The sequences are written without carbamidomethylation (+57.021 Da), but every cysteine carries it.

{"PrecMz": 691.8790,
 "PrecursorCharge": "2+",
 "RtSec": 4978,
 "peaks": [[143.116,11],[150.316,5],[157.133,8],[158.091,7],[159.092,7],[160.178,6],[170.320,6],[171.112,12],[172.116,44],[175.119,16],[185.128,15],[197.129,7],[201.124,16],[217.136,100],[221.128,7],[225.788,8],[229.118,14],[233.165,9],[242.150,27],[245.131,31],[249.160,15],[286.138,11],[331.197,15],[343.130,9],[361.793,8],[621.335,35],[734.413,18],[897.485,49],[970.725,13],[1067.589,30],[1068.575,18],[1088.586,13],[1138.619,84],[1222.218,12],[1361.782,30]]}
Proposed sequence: MIAGLYLGEIFR
Match confidence: 0.99
Alternative assignments: none close
Modified residues: none
Calculated mass: 1381.7428 Da
Precursor mass error: +0.5 ppm
Backbone bonds with an ion: 6 of 11
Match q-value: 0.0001
Neutral mass: 1381.743 Da
Peak labels:
* 143.116 = internal GL-CO
* 157.133 = internal IA-CO
* 158.091 = y1-NH3
* 171.112 = internal GL
* 175.119 = y1
* 185.128 = internal IA
* 217.136 = a2
* 242.150 = internal IAG
* 245.131 = b2
* 621.335 = y5
* 734.413 = y6
* 897.485 = y7
* 1067.589 = y9
* 1138.619 = y10

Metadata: Material from Madurella mycetomatis was analysed. Sample details: strain: MM55; material: mycelia; treatment: iron limitation; time: 7 days; medium: iron-deplete yeast nitrogen base with glucose and glutamine, pH 6.5; extract: SDS lysate, FASP tryptic digest. Enzymatic digestion was performed using trypsin. Recorded with HCD fragmentation (instrument: Q Exactive).